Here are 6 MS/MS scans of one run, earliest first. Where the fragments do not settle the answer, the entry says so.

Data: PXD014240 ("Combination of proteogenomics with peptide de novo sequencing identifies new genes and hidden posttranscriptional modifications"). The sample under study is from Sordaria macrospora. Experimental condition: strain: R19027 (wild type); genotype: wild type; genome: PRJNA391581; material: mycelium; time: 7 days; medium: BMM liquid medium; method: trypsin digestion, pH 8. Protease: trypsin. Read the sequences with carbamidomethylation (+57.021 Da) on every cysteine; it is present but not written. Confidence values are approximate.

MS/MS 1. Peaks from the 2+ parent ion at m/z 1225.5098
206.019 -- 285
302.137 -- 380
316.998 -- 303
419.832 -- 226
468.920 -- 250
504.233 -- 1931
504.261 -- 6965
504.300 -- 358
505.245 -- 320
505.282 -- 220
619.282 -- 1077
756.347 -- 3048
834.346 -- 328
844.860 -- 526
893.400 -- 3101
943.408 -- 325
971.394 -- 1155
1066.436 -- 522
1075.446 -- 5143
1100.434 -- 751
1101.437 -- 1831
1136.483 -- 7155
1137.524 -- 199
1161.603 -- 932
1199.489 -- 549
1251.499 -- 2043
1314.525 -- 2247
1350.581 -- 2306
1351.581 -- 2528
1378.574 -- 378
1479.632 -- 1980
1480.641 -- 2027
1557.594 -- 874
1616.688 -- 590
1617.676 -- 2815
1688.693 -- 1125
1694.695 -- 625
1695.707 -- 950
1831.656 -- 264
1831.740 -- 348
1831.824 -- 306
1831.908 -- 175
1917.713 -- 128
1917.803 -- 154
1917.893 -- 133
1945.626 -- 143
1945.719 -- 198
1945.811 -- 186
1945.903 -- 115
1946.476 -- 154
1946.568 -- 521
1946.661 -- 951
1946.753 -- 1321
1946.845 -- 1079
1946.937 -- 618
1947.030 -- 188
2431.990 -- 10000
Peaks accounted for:
504.261 y5
619.282 y6 +N[+0.9840]
756.347 y7 +H
893.400 y8 +H
1136.483 y10 +NE
1251.499 y11 +D
1350.581 y12 +V
1479.632 y13 +E
1616.688 y14 +H
1917.803 y17 +TEA
302.137 b3 +SVD
834.346 b8
971.394 b9 +H
1100.434 b10 +E
1199.489 b11 +V
1314.525 b12 +D
1557.594 b14 +NE
1694.695 b15 +H
1831.740 b16 +H
1946.753 b17 +N[+0.9840]
1066.436 y19-NH3^2
1351.581 y12 iso1
1480.641 y13 iso1
1695.707 b15 iso1
Peptide call: SVDACTEAHEVDNEHHN[+0.9840]GANSR - 0.95
Precursor error: +4.1 ppm; Explained intensity: 57%; Backbone bonds with an ion: 11 of 21; Species: Sordaria macrospora

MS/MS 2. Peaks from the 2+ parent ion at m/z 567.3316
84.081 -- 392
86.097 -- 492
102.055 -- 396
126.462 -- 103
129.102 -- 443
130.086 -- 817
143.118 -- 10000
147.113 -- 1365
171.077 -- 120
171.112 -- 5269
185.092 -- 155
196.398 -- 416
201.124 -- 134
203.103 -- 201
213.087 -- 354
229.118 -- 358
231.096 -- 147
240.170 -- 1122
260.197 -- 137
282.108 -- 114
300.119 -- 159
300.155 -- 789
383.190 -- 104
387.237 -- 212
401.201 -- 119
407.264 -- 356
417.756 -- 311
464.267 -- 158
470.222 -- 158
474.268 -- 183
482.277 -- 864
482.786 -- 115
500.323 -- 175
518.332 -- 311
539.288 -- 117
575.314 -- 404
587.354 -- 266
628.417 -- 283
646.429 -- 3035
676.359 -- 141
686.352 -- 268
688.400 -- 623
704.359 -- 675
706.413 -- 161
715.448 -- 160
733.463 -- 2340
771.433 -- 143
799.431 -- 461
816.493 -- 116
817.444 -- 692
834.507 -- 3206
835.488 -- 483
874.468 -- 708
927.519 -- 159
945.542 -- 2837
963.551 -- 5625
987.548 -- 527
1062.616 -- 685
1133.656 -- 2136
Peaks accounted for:
147.113 y1 +K
260.197 y2 +I
407.264 y3 +F
646.429 y5 +PK[+14.0157]
733.463 y6 +S
834.507 y7 +T
417.756 y7^2
963.551 y8 +E
482.277 y8^2
1062.616 y9 +V
171.112 b2 +AV
300.155 b3 +E
401.201 b4 +T
874.468 b8
987.548 b9 +I
129.102 y1-H2O
130.086 y1-NH3
715.448 y6-H2O
816.493 y7-H2O
945.542 y8-H2O
383.190 b4-H2O
470.222 b5-H2O
143.118 a2
1133.656 precursor
185.092 internal-SP
201.124 internal-VE-CO
203.103 internal-ET-CO
213.087 internal-ET-H2O
229.118 internal-VE
231.096 internal-ET
240.170 internal-PK[+14.0157]
387.237 internal-PK[+14.0157]F
474.268 internal-SPK[+14.0157]F
500.323 internal-PK[+14.0157]FI
84.081 immonium K-NH3
86.097 immonium L/I
102.055 immonium E
Peptide call: AVETSPK[+14.0157]FIK - 0.85; else something unlisted - 0.15
Precursor error: -0.5 ppm; Explained intensity: 88%; Backbone bonds with an ion: 8 of 9; Species: Sordaria macrospora

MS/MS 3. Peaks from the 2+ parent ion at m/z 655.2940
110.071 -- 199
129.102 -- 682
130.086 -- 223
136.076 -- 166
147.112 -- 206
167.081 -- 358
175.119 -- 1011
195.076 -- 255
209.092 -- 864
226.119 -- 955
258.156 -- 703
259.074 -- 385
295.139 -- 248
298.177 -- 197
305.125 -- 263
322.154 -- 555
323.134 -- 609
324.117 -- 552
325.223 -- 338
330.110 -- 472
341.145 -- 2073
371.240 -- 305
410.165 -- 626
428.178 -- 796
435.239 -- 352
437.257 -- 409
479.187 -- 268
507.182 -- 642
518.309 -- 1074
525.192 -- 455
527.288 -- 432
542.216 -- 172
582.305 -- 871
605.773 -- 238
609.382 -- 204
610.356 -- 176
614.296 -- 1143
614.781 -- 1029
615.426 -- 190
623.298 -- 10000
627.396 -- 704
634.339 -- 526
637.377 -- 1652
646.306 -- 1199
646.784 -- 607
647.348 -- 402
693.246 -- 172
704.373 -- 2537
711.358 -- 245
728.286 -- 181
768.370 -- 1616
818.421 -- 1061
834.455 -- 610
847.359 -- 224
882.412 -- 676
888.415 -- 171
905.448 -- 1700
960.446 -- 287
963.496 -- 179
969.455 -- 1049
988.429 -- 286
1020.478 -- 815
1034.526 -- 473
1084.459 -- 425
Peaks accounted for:
175.119 y1 +R
322.154 y2 +M[+15.9949]
435.239 y3 +I
582.305 y4 +F
711.358 y5 +E
768.370 y6 +G
882.412 y7 +N
969.455 y8 +S
1084.459 y9 +D
226.119 b2 +KN[-17.0265]
341.145 b3 +D
428.178 b4 +S
542.216 b5 +N
728.286 b7 +GE
988.429 b9 +FI
258.156 y2-CH4SO
305.125 y2-NH3
371.240 y3-CH4SO
518.309 y4-CH4SO
647.348 y5-CH4SO
704.373 y6-CH4SO
905.448 y8-CH4SO
1020.478 y9-CH4SO
209.092 b2-NH3
323.134 b3-H2O
324.117 b3-NH3
410.165 b4-H2O
525.192 b5-NH3
960.446 a9
623.298 precursor-CH4SO^2
646.784 precursor-NH3^2
Peptide call: KN[-17.0265]DSNGEFIM[+15.9949]R - 0.75; else something unlisted - 0.25

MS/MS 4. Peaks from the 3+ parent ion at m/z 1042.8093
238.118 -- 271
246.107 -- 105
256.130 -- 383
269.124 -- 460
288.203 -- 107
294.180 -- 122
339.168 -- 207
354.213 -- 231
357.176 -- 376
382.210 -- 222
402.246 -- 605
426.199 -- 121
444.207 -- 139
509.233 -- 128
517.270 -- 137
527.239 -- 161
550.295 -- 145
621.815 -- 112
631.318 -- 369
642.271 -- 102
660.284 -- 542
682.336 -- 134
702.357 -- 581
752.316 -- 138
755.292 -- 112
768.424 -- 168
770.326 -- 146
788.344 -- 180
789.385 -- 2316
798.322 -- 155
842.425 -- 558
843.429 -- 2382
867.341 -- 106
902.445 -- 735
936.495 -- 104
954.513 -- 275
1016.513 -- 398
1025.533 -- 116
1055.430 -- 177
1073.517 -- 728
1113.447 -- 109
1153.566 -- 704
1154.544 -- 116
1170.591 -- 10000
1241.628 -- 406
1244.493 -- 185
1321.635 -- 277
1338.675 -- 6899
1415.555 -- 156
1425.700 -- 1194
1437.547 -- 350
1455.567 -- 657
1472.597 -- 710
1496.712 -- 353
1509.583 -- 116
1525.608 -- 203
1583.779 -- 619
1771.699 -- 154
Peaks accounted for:
288.203 y2 +IR
402.246 y3 +N
517.270 y4 +D
631.318 y5 +N
702.357 y6 +A
789.385 y7 +S
1016.513 y9 +NL
1073.517 y10 +G
1170.591 y11 +P
1241.628 y12 +A
1338.675 y13 +P
1425.700 y14 +S
1583.779 y16 +SA
256.130 b3 +PSA
357.176 b4 +T
444.207 b5 +S
660.284 b7 +TN[+0.9840]
788.344 b9 +GA
1244.493 b14
1415.555 b16 +GN
1472.597 b17 +G
1153.566 y11-NH3
1321.635 y13-NH3
238.118 b3-H2O
339.168 b4-H2O
426.199 b5-H2O
527.239 b6-H2O
642.271 b7-H2O
770.326 b9-H2O
1055.430 b12-H2O
1113.447 b13-NH3
1455.567 b17-NH3
1525.608 b18-H2O
1771.699 b21-NH3
246.107 internal-SAS
269.124 internal-PGN
382.210 internal-PGNL
550.295 internal-PAPGNL
Peptide call: PSATSTN[+0.9840]GANGNGNGNGASASPAPGNLSANDNIR - 0.98
Precursor error: +2.1 ppm; Explained intensity: 83%; Backbone bonds with an ion: 21 of 33; Species: Sordaria macrospora

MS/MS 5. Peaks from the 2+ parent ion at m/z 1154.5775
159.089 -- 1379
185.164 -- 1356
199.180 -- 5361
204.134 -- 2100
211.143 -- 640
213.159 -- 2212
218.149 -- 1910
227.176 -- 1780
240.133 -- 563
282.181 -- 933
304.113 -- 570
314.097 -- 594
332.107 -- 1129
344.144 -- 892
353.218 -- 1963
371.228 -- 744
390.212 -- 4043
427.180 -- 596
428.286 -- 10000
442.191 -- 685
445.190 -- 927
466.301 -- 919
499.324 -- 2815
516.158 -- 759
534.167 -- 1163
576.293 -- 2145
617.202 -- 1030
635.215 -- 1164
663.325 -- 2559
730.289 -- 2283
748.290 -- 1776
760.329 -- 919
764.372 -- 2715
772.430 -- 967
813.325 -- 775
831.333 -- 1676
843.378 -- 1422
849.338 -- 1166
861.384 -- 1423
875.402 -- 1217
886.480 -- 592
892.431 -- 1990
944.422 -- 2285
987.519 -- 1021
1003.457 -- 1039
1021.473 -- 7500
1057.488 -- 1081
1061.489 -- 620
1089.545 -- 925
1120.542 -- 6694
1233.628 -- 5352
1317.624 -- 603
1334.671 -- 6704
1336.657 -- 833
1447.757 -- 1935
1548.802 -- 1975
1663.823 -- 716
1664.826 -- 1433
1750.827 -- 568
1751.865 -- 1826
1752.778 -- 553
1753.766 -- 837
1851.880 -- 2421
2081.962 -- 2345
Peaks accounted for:
204.134 y2 +GK
390.212 y3 +W
576.293 y4 +W
663.325 y5 +S
764.372 y6 +T
892.431 y7 +Q
1021.473 y8 +E
1120.542 y9 +V
1233.628 y10 +L
1334.671 y11 +T
1447.757 y12 +L
1548.802 y13 +T
1663.823 y14 +D
2081.962 y18
227.176 b2 +LI
760.329 b7
861.384 b8 +T
875.402 y7-NH3
1003.457 y8-H2O
843.378 b8-H2O
199.180 a2
185.164 internal-LV-CO
213.159 internal-LV
304.113 internal-DTS
314.097 internal-N[+0.9840]DT-H2O
332.107 internal-N[+0.9840]DT
344.144 internal-IN[+0.9840]D
445.190 internal-IN[+0.9840]DT
159.089 immonium W
Peptide call: LIN[+0.9840]DTSDTLTLVEQTSWWGK - 0.70; else something unlisted - 0.30

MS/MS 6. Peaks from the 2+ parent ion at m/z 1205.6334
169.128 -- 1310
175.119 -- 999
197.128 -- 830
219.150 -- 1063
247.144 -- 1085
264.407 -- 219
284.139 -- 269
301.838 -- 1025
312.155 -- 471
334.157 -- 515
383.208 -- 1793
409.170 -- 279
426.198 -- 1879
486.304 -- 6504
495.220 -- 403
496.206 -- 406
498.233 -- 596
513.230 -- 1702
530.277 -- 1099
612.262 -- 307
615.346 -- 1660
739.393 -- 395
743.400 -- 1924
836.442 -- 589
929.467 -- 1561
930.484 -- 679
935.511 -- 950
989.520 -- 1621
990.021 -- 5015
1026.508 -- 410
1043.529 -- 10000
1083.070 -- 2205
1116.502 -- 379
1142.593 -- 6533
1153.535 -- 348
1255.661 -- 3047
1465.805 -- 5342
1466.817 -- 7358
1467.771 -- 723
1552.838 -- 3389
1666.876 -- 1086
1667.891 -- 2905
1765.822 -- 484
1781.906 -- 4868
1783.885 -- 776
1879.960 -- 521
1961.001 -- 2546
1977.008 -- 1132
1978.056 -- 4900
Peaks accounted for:
175.119 y1 +R
486.304 y4 +PTL
615.346 y5 +E
929.467 y7 +WQ
1043.529 y8 +N
1142.593 y9 +V
1255.661 y10 +L
1465.805 y12 +PL
1552.838 y13 +S
1667.891 y14 +N[+0.9840]
1781.906 y15 +N
1978.056 y17 +PV
989.520 y17^2
247.144 b2 +VF
530.277 b4 +WP
743.400 b6 +VN
1026.508 y8-NH3
1961.001 y17-NH3
219.150 a2
197.128 internal-PV
284.139 internal-WP
334.157 internal-FW
383.208 internal-WPV
426.198 internal-PVNN[+0.9840]
513.230 internal-PVNN[+0.9840]S
1466.817 y12 iso1
Peptide call: VFWPVNN[+0.9840]SPLLVNWQEPTLR - 0.65; else VFWPVN[+0.9840]NSPLLVNWQEPTLR - 0.30
Species: Sordaria macrospora